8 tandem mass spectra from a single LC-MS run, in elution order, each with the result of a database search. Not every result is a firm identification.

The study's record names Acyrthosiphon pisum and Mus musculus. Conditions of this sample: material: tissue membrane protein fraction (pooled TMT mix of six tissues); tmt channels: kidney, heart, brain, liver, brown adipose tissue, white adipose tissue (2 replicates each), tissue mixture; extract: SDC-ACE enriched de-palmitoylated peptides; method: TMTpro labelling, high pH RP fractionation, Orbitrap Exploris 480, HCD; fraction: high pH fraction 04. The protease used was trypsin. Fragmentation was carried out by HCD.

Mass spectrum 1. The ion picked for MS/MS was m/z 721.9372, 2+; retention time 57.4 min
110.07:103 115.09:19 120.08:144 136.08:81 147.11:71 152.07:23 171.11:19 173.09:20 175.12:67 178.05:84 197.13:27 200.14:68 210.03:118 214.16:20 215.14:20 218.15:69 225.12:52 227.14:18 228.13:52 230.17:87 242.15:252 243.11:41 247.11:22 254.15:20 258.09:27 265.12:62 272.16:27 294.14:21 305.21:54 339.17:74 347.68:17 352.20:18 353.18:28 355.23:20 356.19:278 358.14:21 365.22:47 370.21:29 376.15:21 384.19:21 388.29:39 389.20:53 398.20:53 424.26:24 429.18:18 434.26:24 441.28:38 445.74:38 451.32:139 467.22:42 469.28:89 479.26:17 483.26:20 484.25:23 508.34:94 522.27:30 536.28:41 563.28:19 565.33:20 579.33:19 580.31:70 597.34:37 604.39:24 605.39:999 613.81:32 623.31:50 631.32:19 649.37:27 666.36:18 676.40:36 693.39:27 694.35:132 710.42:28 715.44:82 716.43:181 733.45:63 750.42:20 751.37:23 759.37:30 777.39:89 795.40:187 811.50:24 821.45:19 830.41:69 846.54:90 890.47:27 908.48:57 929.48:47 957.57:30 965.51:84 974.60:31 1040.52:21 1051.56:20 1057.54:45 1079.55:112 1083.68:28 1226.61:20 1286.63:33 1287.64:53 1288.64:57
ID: LQNLQLQPGK[TMTpro]
Chance of being right: 99%
Intensity explained: 49%
Bonds covered: 8 of 9
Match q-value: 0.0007
Measured neutral mass: 1441.860 Da
Annotation:
- 451.32: y1
- 508.34: y2
- 605.39: y3
- 733.45: y4
- 846.54: y5
- 974.60: y6
- 242.15: b2
- 356.19: b3
- 469.28: b4
- 597.34: b5
- 710.42: b6
- 715.44: y4-H2O
- 716.43: y4-NH3
- 957.57: y6-NH3
- 225.12: b2-NH3
- 339.17: b3-NH3
- 579.33: b5-H2O
- 580.31: b5-NH3
- 693.39: b6-NH3
- 821.45: b7-NH3
- 214.16: a2
- 441.28: a4
- 200.14: int NL-CO
- 228.13: int NL
- 243.11: int QN
- 355.23: int LQL
- 370.21: int QLQ
- 484.25: int QNLQ
- 305.21: tag ion

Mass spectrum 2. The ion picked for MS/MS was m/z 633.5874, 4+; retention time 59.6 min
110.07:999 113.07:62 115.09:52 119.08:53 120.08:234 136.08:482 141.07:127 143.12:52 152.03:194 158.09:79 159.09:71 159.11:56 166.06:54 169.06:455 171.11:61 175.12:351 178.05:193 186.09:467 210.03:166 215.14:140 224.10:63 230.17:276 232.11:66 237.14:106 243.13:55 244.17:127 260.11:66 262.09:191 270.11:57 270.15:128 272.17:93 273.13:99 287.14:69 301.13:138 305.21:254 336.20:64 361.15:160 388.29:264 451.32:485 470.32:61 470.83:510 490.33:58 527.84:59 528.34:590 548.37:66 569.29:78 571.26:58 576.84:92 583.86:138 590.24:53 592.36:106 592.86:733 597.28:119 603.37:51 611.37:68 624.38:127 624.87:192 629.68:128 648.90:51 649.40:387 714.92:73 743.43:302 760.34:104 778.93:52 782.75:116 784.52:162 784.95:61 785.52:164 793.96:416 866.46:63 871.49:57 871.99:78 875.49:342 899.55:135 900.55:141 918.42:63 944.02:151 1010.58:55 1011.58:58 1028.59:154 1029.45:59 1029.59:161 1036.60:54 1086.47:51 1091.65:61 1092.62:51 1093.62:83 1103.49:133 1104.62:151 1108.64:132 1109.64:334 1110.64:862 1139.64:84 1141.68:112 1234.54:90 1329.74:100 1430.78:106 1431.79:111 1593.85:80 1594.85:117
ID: GQTC[Carbamidomethyl]VVHYTGMLEDGK[TMTpro]K[TMTpro]
Chance of being right: 99%
Intensity explained: 53%
Bonds covered: 12 of 16
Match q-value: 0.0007
Measured neutral mass: 2530.320 Da
Annotation:
- 451.32: y1
- 470.83: y3++
- 528.34: y4++
- 592.86: y5++
- 649.40: y6++
- 714.92: y7++
- 743.43: y8++
- 793.96: y9++
- 875.49: y10++
- 944.02: y11++
- 629.68: y11+++
- 782.75: y15+++
- 186.09: b2
- 287.14: b3
- 1103.49: b10
- 1234.54: b11
- 583.86: y5-H2O++
- 784.95: y9-H2O++
- 169.06: b2-NH3
- 270.11: b3-NH3
- 1029.45: b9-NH3
- 1086.47: b10-NH3
- 158.09: a2
- 215.14: int LE-CO
- 232.11: int C[Carbamidomethyl]V-CO
- 237.14: int VH
- 243.13: int LE
- 260.11: int C[Carbamidomethyl]V
- 262.09: int TC[Carbamidomethyl]
- 273.13: int HY-CO
- 301.13: int HY
- 336.20: int VVH
- 361.15: int TC[Carbamidomethyl]V
- 490.33: int GK[TMTpro]
- 110.07: immonium H
- 136.08: immonium Y
- 305.21: tag ion

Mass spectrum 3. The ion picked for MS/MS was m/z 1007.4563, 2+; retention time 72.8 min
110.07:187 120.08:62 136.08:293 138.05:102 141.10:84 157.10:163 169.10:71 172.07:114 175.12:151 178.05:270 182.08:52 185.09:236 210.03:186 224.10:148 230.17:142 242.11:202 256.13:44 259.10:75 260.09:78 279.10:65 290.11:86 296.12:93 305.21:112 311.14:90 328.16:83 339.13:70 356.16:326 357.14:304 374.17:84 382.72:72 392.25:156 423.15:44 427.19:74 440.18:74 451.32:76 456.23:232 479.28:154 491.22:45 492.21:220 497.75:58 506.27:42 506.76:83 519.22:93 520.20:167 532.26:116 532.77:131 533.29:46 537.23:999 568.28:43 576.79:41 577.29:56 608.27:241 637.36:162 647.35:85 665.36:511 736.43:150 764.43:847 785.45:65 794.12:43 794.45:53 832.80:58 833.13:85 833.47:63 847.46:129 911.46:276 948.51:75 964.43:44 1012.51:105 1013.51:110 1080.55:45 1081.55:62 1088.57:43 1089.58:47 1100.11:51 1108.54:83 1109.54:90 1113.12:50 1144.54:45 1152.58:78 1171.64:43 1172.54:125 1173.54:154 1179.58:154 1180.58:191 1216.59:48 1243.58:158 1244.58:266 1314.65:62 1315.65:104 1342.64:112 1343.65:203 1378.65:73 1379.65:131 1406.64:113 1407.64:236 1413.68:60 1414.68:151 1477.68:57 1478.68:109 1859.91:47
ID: [TMTpro]-SSWVM[Oxidation]TC[Carbamidomethyl]AYAPSGNY
Chance of being right: 99%
Intensity explained: 54%
Bonds covered: 13 of 14
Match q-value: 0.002
Measured neutral mass: 2012.898 Da
Annotation:
- 182.08: y1
- 296.12: y2
- 440.18: y4
- 537.23: y5
- 608.27: y6
- 392.25: b1
- 479.28: b2
- 665.36: b3
- 764.43: b4
- 911.46: b5
- 1012.51: b6
- 1172.54: b7
- 1243.58: b8
- 1406.64: b9
- 1477.68: b10
- 279.10: y2-NH3
- 423.15: y4-NH3
- 519.22: y5-H2O
- 520.20: y5-NH3
- 647.35: b3-H2O
- 847.46: b5-CH4SO
- 948.51: b6-CH4SO
- 1108.54: b7-CH4SO
- 1179.58: b8-CH4SO
- 1342.64: b9-CH4SO
- 1413.68: b10-CH4SO
- 637.36: a3
- 736.43: a4
- 1144.54: a7
- 1378.65: a9
- 224.10: int PSG-H2O
- 242.11: int PSG
- 256.13: int APS
- 259.10: int SGN
- 356.16: int PSGN
- 136.08: immonium Y
- 305.21: tag ion
- 1013.51: b6 iso1
- 1109.54: b7-CH4SO iso1
- 1173.54: b7 iso1
- 1180.58: b8-CH4SO iso1

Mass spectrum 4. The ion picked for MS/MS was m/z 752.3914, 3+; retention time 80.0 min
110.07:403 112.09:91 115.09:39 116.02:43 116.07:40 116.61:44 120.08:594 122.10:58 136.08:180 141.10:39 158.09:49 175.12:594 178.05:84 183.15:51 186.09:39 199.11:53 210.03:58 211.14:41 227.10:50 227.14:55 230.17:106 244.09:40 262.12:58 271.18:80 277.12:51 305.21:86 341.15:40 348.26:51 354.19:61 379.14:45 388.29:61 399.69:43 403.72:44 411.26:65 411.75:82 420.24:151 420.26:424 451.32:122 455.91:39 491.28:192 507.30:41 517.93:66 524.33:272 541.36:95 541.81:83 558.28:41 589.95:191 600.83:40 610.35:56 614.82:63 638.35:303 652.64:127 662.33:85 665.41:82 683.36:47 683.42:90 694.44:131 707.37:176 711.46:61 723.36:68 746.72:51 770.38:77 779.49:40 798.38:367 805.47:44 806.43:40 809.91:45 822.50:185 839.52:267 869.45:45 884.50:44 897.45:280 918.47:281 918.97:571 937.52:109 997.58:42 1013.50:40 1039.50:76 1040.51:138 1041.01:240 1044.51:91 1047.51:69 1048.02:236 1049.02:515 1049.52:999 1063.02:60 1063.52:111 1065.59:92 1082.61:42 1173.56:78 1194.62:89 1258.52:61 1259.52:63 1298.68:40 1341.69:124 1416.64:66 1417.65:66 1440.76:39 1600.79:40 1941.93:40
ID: [TMTpro]-DAFC[Carbamidomethyl]VFEQN[Deamidated]QGLPLRR
Chance of being right: 99%
Intensity explained: 53%
Bonds covered: 11 of 15
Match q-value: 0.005
Measured neutral mass: 2254.152 Da
Annotation:
- 175.12: y1
- 541.36: y4
- 271.18: y4++
- 711.46: y6
- 839.52: y7
- 420.26: y7++
- 1082.61: y9
- 541.81: y9++
- 918.47: y15++
- 420.24: b1
- 491.28: b2
- 638.35: b3
- 798.38: b4
- 897.45: b5
- 1044.51: b6
- 1173.56: b7
- 1416.64: b9
- 158.09: y1-NH3
- 524.33: y4-NH3
- 694.44: y6-NH3
- 822.50: y7-NH3
- 411.75: y7-NH3++
- 937.52: y8-NH3
- 1065.59: y9-NH3
- 1194.62: y10-NH3
- 1341.69: y11-NH3
- 1440.76: y12-NH3
- 1600.79: y13-NH3
- 610.35: a3
- 770.38: a4
- 869.45: a5
- 746.72: precursor-NH3+++
- 183.15: int LP-CO
- 186.09: int QG
- 211.14: int LP
- 244.09: int QN[Deamidated]
- 277.12: int FE
- 379.14: int AFC[Carbamidomethyl]
- 112.09: immonium R-NH3
- 120.08: immonium F
- 305.21: tag ion
- 918.97: y15++ iso1
- 1417.65: b9 iso1

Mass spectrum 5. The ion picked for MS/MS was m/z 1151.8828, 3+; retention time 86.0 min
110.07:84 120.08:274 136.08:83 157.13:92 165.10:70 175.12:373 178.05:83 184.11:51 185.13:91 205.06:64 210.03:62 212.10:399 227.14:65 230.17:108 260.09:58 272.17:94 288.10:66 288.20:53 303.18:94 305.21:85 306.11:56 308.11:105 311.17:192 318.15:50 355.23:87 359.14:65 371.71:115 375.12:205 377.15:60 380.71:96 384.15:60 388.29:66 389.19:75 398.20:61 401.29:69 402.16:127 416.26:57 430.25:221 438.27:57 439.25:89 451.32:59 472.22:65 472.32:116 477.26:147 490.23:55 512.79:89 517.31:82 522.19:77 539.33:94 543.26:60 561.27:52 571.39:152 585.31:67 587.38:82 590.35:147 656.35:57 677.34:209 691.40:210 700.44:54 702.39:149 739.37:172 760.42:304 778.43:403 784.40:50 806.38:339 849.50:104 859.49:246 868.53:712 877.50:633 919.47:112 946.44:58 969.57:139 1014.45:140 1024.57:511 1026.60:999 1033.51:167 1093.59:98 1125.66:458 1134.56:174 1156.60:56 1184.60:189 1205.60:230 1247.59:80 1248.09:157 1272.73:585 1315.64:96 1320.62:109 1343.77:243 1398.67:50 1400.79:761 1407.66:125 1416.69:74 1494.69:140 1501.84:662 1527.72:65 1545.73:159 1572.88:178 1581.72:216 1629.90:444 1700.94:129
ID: [TMTpro]-GDITSVFC[Carbamidomethyl]MTEP[Oxidation]NVSSSDATNIEC[Carbamidomethyl]TIQR as its M+1 isotope
Chance of being right: 90%
Intensity explained: 37%
Bonds covered: 24 of 27
Measured neutral mass: 3452.627 Da (M+1 peak)
Annotation:
- 175.12: y1
- 303.18: y2
- 416.26: y3
- 517.31: y4
- 677.34: y5
- 806.38: y6
- 919.47: y7
- 1033.51: y8
- 1134.56: y9
- 1205.60: y10
- 1320.62: y11
- 1407.66: y12
- 1494.69: y13
- 1581.72: y14
- 477.26: b2
- 590.35: b3
- 691.40: b4
- 778.43: b5
- 877.50: b6
- 1024.57: b7
- 1184.60: b8
- 1315.64: b9
- 1416.69: b10
- 1545.73: b11
- 760.42: b5-H2O
- 859.49: b6-H2O
- 1398.67: b10-H2O
- 1527.72: b11-H2O
- 849.50: a6
- 1156.60: a8
- 402.16: int DATN
- 120.08: immonium F
- 305.21: tag ion

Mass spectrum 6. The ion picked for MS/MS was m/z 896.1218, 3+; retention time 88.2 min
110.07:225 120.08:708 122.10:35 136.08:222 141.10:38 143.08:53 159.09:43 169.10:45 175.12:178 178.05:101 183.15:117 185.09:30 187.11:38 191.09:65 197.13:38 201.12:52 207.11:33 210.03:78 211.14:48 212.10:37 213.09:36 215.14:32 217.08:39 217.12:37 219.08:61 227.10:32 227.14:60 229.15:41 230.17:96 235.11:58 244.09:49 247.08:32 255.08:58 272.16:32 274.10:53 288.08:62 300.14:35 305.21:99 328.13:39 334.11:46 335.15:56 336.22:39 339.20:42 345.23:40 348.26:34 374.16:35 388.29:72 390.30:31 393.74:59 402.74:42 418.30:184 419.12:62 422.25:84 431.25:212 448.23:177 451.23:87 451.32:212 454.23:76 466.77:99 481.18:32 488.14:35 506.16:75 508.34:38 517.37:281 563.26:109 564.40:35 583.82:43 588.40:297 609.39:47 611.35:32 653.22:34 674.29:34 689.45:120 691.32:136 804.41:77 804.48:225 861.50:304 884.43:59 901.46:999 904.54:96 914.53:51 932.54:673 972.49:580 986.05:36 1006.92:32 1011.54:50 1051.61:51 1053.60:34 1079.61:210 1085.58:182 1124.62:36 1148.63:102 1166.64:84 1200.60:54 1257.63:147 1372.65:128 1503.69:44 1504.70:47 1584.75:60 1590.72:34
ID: [TMTpro]-LVATDGAFSM[Oxidation]DGDIAPLQDIC[Carbamidomethyl]R as its M+1 isotope
Chance of being right: 90%
Intensity explained: 68%
Bonds covered: 21 of 21
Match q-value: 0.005
Measured neutral mass: 2685.344 Da (M+1 peak)
Annotation:
- 175.12: y1
- 335.15: y2
- 448.23: y3
- 563.26: y4
- 691.32: y5
- 804.41: y6
- 901.46: y7
- 451.23: y7++
- 972.49: y8
- 1085.58: y9
- 1200.60: y10
- 1257.63: y11
- 1372.65: y12
- 418.30: b1
- 517.37: b2
- 588.40: b3
- 689.45: b4
- 804.48: b5
- 861.50: b6
- 932.54: b7
- 1079.61: b8
- 1166.64: b9
- 674.29: y5-NH3
- 884.43: y7-NH3
- 914.53: b7-H2O
- 1148.63: b9-H2O
- 390.30: a1
- 904.54: a7
- 1051.61: a8
- 141.10: int AP-CO
- 169.10: int AP
- 183.15: int PL-CO
- 207.11: int FS-CO
- 211.14: int PL
- 217.08: int TD
- 235.11: int FS
- 244.09: int QD
- 272.16: int VAT
- 274.10: int TDG
- 288.08: int DGD
- 339.20: int PLQ
- 454.23: int PLQD
- 120.08: immonium F
- 305.21: tag ion

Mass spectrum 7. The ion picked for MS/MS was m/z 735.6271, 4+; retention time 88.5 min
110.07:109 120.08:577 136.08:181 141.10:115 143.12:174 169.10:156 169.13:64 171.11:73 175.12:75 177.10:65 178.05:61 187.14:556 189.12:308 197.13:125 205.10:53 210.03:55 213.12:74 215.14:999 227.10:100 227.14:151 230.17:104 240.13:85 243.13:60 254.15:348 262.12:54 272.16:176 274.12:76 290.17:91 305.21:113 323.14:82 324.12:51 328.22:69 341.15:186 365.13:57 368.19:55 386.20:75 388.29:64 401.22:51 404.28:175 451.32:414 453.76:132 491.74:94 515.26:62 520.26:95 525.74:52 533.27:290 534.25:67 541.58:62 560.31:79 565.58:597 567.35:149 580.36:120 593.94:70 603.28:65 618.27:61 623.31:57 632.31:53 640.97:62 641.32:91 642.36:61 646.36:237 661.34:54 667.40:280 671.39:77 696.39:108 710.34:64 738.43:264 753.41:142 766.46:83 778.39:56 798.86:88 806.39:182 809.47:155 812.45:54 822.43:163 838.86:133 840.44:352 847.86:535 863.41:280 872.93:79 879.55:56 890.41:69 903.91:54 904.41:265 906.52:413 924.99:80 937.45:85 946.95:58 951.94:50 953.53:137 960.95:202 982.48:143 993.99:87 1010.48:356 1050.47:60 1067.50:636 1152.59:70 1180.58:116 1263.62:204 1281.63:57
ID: [TMTpro]-VYEGSILEADC[Carbamidomethyl]DILIPAASEK[TMTpro] and a calcium ion in place of two protons (+37.947 Da), position not fixed by the fragments
Chance of being right: 90%
Measured neutral mass: 2938.479 Da
Annotation:
- 451.32: y1
- 580.36: y2
- 667.40: y3
- 738.43: y4
- 809.47: y5
- 906.52: y6
- 453.76: y6++
- 872.93: y13++
- 937.45: y14++
- 993.99: y15++
- 404.28: b1
- 567.35: b2
- 696.39: b3
- 753.41: b4
- 840.44: b5
- 953.53: b6
- 822.43: b5-H2O
- 812.45: a5
- 240.13: int PAA
- 136.08: immonium Y
- 305.21: tag ion

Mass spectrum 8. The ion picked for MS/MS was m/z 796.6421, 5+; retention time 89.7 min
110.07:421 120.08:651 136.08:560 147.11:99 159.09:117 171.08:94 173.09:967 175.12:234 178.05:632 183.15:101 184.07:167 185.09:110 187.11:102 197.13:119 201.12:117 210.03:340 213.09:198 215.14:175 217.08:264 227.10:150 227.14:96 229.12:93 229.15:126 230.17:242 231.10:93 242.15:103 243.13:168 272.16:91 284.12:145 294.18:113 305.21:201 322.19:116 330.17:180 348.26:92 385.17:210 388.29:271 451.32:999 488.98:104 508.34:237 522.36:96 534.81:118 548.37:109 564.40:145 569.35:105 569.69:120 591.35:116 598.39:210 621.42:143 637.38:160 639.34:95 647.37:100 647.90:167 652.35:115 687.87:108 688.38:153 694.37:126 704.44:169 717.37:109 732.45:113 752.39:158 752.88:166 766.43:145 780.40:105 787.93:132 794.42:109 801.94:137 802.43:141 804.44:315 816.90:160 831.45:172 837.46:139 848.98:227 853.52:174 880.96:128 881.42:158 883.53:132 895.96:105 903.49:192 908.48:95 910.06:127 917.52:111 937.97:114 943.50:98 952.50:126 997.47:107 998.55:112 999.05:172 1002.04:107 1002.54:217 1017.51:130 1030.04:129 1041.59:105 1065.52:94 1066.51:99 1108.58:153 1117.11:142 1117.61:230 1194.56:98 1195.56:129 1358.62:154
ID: [TMTpro]-KQLEVEK[TMTpro]LELQSALEEAEASLEHEEGK[TMTpro]
Chance of being right: 65%
Close rivals: K[TMTpro]QLEVEK[TMTpro]LELQSALEEAEASLEHEEGK[TMTpro] 35%
Measured neutral mass: 3978.174 Da
Annotation for the leading candidate:
- 451.32: y1
- 508.34: y2
- 637.38: y3
- 766.43: y4
- 903.49: y5
- 652.35: y9++
- 752.39: y11++
- 816.90: y12++
- 881.42: y13++
- 937.97: y14++
- 732.45: b7++
- 853.52: b9++
- 569.35: b9+++
- 910.06: b10++
- 110.07: immonium H
- 305.21: tag ion
- 569.69: b9+++ iso1
- 752.88: y11++ iso1